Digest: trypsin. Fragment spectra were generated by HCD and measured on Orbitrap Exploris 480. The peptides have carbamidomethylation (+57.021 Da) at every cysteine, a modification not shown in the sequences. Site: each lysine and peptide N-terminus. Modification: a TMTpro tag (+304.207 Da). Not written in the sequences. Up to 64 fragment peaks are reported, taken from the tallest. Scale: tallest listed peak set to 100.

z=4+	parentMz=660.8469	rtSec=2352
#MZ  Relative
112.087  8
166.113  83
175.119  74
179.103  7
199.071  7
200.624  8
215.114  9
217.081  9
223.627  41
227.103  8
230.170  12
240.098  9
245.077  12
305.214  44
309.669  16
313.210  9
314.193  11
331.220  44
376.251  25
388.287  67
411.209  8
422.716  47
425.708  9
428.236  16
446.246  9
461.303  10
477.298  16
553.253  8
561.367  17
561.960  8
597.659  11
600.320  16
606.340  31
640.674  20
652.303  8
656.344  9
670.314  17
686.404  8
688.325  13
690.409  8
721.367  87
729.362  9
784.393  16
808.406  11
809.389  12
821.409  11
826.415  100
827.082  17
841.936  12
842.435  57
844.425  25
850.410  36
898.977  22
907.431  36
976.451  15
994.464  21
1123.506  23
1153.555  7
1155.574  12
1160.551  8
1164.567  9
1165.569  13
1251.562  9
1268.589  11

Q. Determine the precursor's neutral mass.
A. It comes to 2639.358 Da, via (m/z − 1.00728) × 4.

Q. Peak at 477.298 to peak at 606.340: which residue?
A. For a gap of 129.042, the match is glutamate (E), with residue mass 129.043.

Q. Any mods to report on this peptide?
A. Yes, as follows: deamidation on N16.

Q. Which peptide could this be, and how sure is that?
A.
#1 ATEDEGSEQKIPEATN[Deamidated]RR (99%)

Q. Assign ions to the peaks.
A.
175.119 y1
331.220 y2
166.113 y2(2+)
446.246 y3
223.627 y3(2+)
309.669 y5(2+)
844.425 y7
422.716 y7(2+)
597.659 y13(3+)
640.674 y14(3+)
376.251 b1
477.298 b2
606.340 b3
721.367 b4
850.410 b5
907.431 b6
994.464 b7
1123.506 b8
1251.562 b9
842.435 b10(2+)
898.977 b11(2+)
1155.574 b16(2+)
313.210 y2-H2O
314.193 y2-NH3
428.236 y3-H2O
215.114 y3-NH3(2+)
600.320 y5-H2O
729.362 y6-H2O
826.415 y7-H2O
686.404 y9-H2O(2+)
976.451 b7-H2O
656.344 prec-H2O(4+)
199.071 int SE-H2O
217.081 int SE
227.103 int PE
245.077 int ED
561.367 int QK
670.314 int PEATN[Deamidated]R
690.409 int EQK
112.087 imm. R-NH3
305.214 whole tag

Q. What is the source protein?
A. Antithrombin-III (SERPINC1, P01008), residues 62 to 79.

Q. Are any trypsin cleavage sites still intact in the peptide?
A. Total missed: 2 (after K10 and R17).

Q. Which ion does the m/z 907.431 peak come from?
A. The signal at m/z 907.431 is annotated b6: the first 6 residues (ATEDEG), charge 1+.

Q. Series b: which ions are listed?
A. b1, b2, b3, b4, b5, b6, b7, b8, b9, b10, b11 and b16.